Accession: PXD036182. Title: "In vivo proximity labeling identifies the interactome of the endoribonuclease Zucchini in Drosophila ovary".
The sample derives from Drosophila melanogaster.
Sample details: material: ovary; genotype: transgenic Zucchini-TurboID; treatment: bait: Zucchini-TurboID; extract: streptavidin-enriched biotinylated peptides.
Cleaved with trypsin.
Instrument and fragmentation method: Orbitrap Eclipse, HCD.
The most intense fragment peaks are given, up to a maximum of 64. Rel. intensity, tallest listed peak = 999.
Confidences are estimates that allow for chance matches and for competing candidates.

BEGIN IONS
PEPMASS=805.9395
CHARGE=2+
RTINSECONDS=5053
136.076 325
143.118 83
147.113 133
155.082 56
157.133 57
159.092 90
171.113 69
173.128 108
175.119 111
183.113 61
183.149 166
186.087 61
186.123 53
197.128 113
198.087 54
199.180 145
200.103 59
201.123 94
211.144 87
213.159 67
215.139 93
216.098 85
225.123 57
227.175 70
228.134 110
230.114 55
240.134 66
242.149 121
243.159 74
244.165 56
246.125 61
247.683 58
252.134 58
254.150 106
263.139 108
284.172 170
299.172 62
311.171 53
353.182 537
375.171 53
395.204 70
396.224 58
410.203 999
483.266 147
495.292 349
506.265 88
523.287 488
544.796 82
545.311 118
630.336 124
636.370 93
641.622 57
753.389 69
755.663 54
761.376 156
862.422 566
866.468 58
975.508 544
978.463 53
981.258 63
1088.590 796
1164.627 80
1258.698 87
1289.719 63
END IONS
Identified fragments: 143.118: GI-CO internal, 147.113: y1, 171.113: GI internal, 186.087: QG internal, 197.128: a2, 199.180: IL-CO internal, 200.103: AQ internal, 215.139: IT internal, 225.123: b2, 227.175: IL internal, 242.149: LQ internal, 284.172: y2, 299.172: LQG internal, 353.182: b3, 395.204: y3-NH3, 410.203: b4, 483.266: y4, 495.292: a5, 506.265: b5-NH3, 523.287: b5, 544.796: y9++, 630.336: y5, 636.370: b6, 761.376: y6, 862.422: y7, 975.508: y8, 1088.590: y9, 1258.698: y11
Possible sequences:
  [-17.0265]-QLQGILITMFAQHK	0.99
Modified residues: cyclisation to pyroglutamate on the N-terminus | Chemical formula: C74H119N19O19S | Theoretical neutral mass: 1609.8650 Da | Error: -0.4 ppm | Matched intensity: 68% | Cleavages seen: 11 of 13 | Neutral mass: 1609.864 Da | Stretches of unproven order: Q1-L2, A11-Q12